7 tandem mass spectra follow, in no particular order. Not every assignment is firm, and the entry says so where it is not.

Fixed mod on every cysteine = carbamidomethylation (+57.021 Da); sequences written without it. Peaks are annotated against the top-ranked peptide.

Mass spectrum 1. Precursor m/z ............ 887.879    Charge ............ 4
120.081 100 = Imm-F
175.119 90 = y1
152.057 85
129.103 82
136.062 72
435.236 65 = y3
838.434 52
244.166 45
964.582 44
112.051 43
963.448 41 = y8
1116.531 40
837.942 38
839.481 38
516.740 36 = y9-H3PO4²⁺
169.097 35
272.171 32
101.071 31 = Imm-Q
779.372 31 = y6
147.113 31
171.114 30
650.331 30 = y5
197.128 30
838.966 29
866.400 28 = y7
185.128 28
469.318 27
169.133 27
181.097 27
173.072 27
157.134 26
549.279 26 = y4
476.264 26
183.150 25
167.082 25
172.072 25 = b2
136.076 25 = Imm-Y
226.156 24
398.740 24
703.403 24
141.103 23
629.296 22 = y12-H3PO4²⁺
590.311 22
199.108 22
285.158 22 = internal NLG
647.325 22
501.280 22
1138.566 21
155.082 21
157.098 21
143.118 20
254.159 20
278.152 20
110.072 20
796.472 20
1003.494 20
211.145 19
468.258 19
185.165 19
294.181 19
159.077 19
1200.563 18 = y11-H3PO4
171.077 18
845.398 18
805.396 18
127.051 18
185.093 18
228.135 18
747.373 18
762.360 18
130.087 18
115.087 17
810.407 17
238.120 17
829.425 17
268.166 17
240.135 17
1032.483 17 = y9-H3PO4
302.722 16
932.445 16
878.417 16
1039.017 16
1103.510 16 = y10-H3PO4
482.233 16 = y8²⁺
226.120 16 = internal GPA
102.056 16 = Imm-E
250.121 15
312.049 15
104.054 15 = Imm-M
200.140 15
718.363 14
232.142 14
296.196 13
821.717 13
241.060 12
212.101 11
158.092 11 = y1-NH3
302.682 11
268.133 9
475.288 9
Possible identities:
1. GNSGDFGMSALNLGNNQSEQGNGPAS(ph)PSETNPYR at M+1	0.90
Share of listed intensity explained: 27%
Bond coverage: 8 of 33
Organism: Neurospora crassa

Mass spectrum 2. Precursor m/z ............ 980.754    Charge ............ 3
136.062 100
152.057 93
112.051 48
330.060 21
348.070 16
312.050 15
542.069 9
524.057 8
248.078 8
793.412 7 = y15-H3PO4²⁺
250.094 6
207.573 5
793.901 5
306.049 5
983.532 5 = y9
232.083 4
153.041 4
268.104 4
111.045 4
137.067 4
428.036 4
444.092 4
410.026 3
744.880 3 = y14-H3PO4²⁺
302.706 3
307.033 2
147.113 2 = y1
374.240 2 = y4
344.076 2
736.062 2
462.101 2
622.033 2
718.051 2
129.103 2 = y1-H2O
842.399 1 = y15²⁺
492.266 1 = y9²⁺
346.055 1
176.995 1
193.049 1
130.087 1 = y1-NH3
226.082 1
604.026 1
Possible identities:
1. T(ph)M(ox)THTATSNTNPPPS(ph)NQPQQQQGGIK at M+1	0.15
2. TM(ox)THT(ph)ATSNTNPPPS(ph)NQPQQQQGGIK at M+1	0.10
3. TM(ox)T(ph)HTATSNTNPPPS(ph)NQPQQQQGGIK at M+1	0.10
4. TM(ox)THTATS(ph)NTNPPPS(ph)NQPQQQQGGIK at M+1	0.10

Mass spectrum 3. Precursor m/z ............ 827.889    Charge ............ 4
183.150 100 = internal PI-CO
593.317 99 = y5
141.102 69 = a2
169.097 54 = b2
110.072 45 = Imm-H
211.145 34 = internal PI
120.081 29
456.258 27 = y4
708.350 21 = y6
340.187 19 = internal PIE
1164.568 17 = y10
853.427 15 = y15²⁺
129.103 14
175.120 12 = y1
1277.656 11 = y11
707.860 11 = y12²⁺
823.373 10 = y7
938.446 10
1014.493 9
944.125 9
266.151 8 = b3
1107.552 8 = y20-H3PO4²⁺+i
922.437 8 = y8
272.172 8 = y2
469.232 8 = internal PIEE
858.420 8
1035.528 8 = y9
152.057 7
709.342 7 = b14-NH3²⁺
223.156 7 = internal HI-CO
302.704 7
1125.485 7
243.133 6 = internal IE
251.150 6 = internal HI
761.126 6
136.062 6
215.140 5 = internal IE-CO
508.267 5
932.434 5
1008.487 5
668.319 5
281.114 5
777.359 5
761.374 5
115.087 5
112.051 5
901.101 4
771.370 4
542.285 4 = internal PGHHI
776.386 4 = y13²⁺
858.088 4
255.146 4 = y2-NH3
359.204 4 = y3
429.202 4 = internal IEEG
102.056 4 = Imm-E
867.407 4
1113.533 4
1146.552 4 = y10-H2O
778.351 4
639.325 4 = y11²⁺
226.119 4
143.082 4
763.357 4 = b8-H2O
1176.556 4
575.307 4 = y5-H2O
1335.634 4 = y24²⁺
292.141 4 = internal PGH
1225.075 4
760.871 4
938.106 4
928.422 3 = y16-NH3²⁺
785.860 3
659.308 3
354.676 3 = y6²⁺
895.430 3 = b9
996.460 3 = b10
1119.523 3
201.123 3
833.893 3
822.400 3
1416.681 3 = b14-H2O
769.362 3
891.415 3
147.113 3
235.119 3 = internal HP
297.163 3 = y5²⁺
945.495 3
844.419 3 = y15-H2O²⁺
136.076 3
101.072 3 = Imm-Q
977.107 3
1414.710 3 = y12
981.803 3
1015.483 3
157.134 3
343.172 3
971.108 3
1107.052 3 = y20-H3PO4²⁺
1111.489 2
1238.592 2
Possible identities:
1. PAPIEEGSNTPGRQS(ph)PGHHIELVDDHPSPR at M+2	0.85
2. PAPIEEGSNT(ph)PGRQSPGHHIELVDDHPSPR at M+2	0.10
Share of listed intensity explained: 73%
Bond coverage: 19 of 29
Organism: Neurospora crassa

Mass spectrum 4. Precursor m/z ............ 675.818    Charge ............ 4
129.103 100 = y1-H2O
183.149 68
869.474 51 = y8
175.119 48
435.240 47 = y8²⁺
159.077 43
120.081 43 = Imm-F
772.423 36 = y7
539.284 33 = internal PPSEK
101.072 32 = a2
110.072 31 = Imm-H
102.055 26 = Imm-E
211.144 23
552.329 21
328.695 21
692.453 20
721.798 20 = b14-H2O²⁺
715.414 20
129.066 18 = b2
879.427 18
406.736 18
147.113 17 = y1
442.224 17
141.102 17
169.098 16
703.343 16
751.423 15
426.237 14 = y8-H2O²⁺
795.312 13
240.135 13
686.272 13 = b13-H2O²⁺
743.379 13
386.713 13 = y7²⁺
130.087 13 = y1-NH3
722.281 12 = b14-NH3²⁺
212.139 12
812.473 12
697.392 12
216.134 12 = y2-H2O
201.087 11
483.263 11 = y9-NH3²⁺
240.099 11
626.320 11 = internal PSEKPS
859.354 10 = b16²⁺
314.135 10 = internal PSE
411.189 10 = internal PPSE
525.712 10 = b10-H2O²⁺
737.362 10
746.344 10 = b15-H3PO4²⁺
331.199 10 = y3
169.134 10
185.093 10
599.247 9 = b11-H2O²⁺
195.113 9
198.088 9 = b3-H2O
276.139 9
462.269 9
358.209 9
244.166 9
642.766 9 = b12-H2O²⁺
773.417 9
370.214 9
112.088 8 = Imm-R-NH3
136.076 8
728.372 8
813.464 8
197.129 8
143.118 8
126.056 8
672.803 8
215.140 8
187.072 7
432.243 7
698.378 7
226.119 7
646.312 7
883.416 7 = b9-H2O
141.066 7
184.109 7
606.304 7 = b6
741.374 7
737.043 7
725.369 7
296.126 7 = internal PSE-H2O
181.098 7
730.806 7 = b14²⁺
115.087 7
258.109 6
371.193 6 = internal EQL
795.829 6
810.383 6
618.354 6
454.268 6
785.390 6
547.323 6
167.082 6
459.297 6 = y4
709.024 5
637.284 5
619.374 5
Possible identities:
1. GASSFRHSAS(ph)FSSAEQLPPSEKPSK at M+1	0.25
2. GASSFRHS(ph)ASFSSAEQLPPSEKPSK at M+1	0.20
3. GASSFRHSASFS(ph)SAEQLPPSEKPSK at M+1	0.15
4. GAS(ph)SFRHSASFSSAEQLPPSEKPSK at M+1	0.10

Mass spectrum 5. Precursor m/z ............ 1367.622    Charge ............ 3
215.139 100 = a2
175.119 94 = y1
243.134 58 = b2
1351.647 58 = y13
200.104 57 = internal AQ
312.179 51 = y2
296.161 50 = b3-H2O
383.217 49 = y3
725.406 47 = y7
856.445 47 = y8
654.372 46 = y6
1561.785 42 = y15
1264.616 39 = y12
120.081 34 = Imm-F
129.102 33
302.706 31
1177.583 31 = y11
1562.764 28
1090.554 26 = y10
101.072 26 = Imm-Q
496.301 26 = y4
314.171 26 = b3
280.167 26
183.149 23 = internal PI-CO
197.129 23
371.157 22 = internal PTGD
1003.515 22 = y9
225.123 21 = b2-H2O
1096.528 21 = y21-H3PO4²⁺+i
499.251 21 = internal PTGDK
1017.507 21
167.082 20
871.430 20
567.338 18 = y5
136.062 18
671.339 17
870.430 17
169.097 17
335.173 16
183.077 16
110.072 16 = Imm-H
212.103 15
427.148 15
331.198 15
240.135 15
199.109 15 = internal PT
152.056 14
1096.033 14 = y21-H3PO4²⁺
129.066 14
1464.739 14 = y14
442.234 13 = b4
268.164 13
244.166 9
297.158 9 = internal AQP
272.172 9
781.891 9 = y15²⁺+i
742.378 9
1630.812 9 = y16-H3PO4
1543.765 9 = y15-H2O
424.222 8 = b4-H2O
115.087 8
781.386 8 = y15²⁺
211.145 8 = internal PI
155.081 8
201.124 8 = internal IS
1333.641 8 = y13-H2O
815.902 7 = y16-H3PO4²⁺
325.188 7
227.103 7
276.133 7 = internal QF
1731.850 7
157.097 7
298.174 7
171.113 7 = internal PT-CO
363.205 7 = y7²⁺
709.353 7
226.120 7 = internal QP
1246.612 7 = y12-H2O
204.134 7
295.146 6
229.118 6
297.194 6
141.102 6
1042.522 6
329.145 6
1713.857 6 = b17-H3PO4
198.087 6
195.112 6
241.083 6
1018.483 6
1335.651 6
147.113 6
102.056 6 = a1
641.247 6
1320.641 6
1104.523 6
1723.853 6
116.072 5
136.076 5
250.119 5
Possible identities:
1. EIAQPTGDKT(ph)AAQFSVSPSTFQS(ph)PISSSSFMASALAHR at M+1	0.40
2. EIAQPT(ph)GDKTAAQFSVSPSTFQS(ph)PISSSSFMASALAHR at M+1	0.35
3. EIAQPTGDKTAAQFSVS(ph)PSTFQS(ph)PISSSSFMASALAHR at M+1	0.10
4. EIAQPTGDKTAAQFS(ph)VSPSTFQS(ph)PISSSSFMASALAHR at M+1	0.10
Organism: Neurospora crassa

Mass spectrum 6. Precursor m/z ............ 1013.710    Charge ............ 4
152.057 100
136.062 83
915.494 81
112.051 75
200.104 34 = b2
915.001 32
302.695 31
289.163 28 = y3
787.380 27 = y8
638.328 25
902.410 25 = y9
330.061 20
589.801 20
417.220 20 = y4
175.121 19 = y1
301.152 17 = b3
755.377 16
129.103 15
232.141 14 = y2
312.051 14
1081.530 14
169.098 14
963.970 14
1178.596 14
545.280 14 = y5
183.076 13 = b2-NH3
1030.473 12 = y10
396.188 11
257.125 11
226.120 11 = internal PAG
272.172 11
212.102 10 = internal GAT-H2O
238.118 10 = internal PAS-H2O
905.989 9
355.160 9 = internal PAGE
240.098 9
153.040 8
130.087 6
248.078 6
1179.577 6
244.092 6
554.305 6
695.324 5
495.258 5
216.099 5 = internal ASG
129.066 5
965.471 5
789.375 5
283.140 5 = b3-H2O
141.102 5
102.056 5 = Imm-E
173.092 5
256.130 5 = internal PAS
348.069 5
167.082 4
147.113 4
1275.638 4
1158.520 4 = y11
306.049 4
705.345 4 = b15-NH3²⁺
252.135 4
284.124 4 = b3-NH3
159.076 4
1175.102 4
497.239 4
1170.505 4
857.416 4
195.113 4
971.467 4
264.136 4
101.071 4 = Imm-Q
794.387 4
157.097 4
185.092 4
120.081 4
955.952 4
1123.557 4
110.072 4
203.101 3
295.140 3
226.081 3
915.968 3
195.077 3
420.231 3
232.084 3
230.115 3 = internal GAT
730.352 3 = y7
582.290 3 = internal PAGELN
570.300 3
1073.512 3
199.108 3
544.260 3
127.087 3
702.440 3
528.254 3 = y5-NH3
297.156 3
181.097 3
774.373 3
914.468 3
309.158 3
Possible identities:
1. AQTPASGATDRTPTAVT(ph)PAGELNESSSSQQQDGGQQQGGR at M+1	0.30
2. AQTPASGATDRT(ph)PTAVTPAGELNESSSSQQQDGGQQQGGR at M+1	0.20
3. AQTPAS(ph)GATDRTPTAVTPAGELNESSSSQQQDGGQQQGGR at M+1	0.10
4. AQTPASGATDRTPTAVTPAGELNES(ph)SSSQQQDGGQQQGGR at M+1	0.05

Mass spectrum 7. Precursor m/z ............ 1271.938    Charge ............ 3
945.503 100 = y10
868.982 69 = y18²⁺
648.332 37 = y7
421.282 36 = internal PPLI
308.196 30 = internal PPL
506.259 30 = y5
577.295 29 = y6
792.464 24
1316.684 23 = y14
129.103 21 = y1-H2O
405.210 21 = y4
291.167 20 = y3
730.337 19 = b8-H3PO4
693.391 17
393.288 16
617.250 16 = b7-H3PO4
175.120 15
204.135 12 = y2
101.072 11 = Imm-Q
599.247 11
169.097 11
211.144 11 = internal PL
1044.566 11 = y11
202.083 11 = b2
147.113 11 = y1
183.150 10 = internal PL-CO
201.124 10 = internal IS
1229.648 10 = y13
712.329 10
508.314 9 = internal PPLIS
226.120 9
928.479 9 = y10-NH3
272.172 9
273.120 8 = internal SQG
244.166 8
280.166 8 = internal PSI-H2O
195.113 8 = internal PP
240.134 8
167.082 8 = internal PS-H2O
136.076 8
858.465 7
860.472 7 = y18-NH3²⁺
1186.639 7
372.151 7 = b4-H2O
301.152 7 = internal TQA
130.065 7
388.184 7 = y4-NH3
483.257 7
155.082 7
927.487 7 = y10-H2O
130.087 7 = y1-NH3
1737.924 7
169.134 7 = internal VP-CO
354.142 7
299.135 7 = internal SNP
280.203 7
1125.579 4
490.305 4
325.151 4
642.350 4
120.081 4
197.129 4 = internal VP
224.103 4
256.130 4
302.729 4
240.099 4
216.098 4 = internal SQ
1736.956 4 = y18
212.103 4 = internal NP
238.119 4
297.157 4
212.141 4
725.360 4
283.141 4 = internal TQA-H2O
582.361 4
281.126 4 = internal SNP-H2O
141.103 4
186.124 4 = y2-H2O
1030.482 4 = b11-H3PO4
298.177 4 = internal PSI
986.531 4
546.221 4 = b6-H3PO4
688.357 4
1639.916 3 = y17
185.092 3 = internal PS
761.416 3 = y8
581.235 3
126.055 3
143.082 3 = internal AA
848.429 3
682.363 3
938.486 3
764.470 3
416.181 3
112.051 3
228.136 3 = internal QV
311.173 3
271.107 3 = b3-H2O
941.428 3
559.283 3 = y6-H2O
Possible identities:
1. SNSTSS(ph)AITQASTSQGGVMSNPPLISGQVPSIAATNSGK at M+1	0.35
2. SNSTS(ph)SAITQASTSQGGVMSNPPLISGQVPSIAATNSGK at M+1	0.15
3. SNS(ph)TSSAITQASTSQGGVMSNPPLISGQVPSIAATNSGK at M+1	0.10
4. SNSTSSAIT(ph)QASTSQGGVMSNPPLISGQVPSIAATNSGK at M+1	0.10

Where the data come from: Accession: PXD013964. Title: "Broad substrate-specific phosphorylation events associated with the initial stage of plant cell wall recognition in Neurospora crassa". This sample is of Neurospora crassa origin. Protein digestion was performed with trypsin. Instrument: Q Exactive.